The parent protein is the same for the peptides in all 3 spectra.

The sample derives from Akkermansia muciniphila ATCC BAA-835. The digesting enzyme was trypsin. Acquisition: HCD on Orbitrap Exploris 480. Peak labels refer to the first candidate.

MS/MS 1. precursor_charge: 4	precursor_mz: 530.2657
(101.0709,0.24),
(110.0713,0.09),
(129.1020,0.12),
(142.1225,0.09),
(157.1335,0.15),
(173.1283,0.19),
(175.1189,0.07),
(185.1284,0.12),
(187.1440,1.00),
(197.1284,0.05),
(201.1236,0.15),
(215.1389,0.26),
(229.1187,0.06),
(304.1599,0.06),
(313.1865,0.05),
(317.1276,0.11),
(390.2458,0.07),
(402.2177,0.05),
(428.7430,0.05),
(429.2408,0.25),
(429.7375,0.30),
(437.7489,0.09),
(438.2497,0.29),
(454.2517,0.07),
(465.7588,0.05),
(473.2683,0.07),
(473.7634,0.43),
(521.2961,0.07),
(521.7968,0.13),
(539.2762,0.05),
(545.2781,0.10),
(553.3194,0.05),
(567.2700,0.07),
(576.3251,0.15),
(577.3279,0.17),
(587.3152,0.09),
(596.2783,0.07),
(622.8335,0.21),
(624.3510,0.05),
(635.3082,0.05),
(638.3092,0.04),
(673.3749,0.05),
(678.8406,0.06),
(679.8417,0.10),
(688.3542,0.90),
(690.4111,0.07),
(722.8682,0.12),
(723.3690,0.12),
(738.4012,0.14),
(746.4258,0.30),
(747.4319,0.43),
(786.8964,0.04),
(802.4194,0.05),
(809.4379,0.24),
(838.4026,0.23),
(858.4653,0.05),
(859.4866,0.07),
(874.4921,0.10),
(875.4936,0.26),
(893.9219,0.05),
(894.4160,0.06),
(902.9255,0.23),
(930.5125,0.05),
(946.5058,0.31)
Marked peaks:
175.1189  y1
545.2781  y5
673.3749  y6
802.4194  y7
930.5125  y8
465.7588  y8++
722.8682  y12++
786.8964  y13++
838.4026  y14++
902.9255  y15++
635.3082  y16+++
215.1389  b2
678.8406  y11-NH3++
893.9219  y15-H2O++
894.4160  y15-NH3++
197.1284  b2-H2O
187.1440  a2
101.0709  imm. Q
723.3690  y12++ iso1
Best match: LTVECQAQWEKEKGQNAR (99%)
Probable second peptide in the scan: LAQGLWSRK (2+, m/z 529.81): b2 185.1284, b3 313.1865, y3 390.2458, y4 576.3251, y6 746.4258, y7 874.4921

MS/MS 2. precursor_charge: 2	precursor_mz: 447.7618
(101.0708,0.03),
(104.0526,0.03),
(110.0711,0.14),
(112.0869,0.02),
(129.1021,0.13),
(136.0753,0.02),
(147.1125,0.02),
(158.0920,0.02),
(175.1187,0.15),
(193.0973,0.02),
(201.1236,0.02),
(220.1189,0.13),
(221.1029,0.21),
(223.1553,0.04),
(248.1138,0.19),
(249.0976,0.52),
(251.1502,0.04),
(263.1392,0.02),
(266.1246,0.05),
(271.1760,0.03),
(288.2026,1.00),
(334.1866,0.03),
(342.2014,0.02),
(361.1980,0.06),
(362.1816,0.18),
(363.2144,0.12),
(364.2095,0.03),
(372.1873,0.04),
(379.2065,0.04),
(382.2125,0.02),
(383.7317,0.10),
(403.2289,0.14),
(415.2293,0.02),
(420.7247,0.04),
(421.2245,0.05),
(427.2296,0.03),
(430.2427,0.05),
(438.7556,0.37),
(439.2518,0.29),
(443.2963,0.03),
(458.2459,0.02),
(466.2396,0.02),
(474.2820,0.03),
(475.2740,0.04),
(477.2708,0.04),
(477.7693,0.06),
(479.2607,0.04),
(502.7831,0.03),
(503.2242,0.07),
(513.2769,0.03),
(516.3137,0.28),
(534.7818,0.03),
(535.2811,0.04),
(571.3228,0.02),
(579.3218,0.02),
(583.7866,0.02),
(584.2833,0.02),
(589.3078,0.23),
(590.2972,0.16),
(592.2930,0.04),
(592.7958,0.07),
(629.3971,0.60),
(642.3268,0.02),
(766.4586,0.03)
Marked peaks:
175.1187  y1
288.2026  y2
403.2289  y3
516.3137  y4
629.3971  y5
766.4586  y6
383.7317  y6++
266.1246  b2
379.2065  b3
158.0920  y1-NH3
271.1760  y2-NH3
248.1138  b2-H2O
249.0976  b2-NH3
361.1980  b3-H2O
362.1816  b3-NH3
474.2820  b4-H2O
589.3078  b5-H2O
590.2972  b5-NH3
101.0708  a1
438.7556  prec-H2O++
439.2518  prec-NH3++
223.1553  internal HL-CO
251.1502  internal HL
342.2014  internal LLD
479.2607  internal HLLD
110.0711  imm. H
112.0869  imm. R-NH3
Best match: QHLLDLR (99%)

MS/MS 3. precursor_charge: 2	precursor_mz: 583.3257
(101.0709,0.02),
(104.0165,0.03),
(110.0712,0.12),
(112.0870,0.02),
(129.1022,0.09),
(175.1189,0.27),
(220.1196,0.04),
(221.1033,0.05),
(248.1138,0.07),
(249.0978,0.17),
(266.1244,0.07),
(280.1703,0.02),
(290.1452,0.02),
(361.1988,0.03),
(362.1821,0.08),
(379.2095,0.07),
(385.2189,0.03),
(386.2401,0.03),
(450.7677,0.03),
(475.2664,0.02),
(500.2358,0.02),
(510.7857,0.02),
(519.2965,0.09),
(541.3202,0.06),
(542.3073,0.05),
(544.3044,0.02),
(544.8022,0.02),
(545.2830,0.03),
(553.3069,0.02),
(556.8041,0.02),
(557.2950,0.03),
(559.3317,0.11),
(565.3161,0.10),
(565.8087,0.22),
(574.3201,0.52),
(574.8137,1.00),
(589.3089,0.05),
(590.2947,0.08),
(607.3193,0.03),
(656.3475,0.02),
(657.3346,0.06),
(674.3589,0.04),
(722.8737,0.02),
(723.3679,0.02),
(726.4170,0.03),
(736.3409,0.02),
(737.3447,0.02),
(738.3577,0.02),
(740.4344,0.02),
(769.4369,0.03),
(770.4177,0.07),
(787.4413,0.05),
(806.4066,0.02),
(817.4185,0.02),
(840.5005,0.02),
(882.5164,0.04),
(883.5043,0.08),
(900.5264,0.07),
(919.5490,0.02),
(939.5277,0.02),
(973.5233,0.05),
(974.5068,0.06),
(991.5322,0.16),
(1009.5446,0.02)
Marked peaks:
175.1189  y1
290.1452  y2
559.3317  y4
280.1703  y4++
674.3589  y5
787.4413  y6
900.5264  y7
450.7677  y7++
519.2965  y8++
266.1244  b2
379.2095  b3
607.3193  b5
991.5322  b8
541.3202  y4-H2O
542.3073  y4-NH3
656.3475  y5-H2O
657.3346  y5-NH3
769.4369  y6-H2O
770.4177  y6-NH3
385.2189  y6-H2O++
882.5164  y7-H2O
883.5043  y7-NH3
510.7857  y8-NH3++
248.1138  b2-H2O
249.0978  b2-NH3
361.1988  b3-H2O
362.1821  b3-NH3
475.2664  b4-NH3
589.3089  b5-H2O
590.2947  b5-NH3
973.5233  b8-H2O
974.5068  b8-NH3
101.0709  a1
574.3201  prec-H2O++
574.8137  prec-NH3++
110.0712  imm. H
112.0870  imm. R-NH3
Best match: QHLLDLRDR (99%)

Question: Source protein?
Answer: Transcriptional regulator, TraR/DksA family (Amuc_0096, B2ULP7).

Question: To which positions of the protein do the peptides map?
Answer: QHLLDLR (64-70), QHLLDLRDR (64-72), LTVECQAQWEKEKGQNAR (163-180).

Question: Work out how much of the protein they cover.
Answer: Sequence coverage: 27/207 residues, 13%.